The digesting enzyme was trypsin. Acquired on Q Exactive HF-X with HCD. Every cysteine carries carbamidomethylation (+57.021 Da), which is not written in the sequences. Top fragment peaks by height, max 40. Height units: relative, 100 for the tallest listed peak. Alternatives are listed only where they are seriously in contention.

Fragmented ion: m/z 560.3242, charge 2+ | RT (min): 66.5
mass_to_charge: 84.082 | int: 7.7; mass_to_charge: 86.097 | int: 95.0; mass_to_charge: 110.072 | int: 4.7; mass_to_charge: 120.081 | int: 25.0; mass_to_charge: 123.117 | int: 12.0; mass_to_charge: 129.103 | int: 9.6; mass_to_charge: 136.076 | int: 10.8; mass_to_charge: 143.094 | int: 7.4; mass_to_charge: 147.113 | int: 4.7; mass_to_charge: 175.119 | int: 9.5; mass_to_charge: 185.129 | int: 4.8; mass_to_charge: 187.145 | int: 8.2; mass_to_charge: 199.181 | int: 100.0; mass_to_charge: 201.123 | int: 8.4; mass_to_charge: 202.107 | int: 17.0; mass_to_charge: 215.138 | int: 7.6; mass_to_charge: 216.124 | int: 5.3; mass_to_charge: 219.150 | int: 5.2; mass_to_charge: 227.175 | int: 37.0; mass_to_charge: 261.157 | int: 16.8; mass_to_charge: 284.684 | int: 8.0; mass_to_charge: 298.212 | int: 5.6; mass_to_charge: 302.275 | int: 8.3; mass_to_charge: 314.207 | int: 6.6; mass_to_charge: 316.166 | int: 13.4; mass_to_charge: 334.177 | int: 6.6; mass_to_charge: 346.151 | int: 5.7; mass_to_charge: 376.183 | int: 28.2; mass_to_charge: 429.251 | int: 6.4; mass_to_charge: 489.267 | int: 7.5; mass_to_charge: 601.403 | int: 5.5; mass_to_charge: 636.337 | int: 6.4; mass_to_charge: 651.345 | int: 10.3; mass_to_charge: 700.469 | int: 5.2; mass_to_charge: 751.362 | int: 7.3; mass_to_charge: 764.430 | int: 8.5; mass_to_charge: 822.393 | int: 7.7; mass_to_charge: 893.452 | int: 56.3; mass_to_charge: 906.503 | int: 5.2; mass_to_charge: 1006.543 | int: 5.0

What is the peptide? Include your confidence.
LIEIYEAIR
P(correct): 99%

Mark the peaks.
175.119 = y1 +R, 651.345 = y5, 764.430 = y6 +I, 227.175 = b2 +LI, 199.181 = a2, 185.129 = int. AI, 86.097 = immonium L/I, 136.076 = immonium Y

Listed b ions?
b2.